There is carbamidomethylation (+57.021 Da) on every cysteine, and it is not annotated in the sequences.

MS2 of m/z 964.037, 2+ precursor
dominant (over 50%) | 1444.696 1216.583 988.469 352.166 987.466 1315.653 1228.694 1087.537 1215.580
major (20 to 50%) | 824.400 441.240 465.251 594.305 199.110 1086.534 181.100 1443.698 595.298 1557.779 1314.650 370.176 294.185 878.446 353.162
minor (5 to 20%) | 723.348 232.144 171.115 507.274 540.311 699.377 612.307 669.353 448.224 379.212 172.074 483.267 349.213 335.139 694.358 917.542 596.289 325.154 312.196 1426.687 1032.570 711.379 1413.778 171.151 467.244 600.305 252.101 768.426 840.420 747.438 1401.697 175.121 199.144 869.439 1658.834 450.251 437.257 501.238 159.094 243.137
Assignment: VVN[Deamidated]SLGQPVDGLGEIVTTK (likely, 70%) / another sequence or form (long shot, 30%)
Fragment ions:
y3: 349.213
y7: 747.438
y9: 917.542
y10: 1032.570
y12: 1228.694
y14: 1413.778
b2: 199.144
b7: 699.377
a2: 171.151

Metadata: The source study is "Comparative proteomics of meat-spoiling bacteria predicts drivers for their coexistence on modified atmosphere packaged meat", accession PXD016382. Recorded for this sample: material: bacterial cells; medium: meat simulation medium; time: exponential growth phase. For digestion, trypsin was used. Precursors were fragmented using HCD; instrument: Q Exactive HF-X.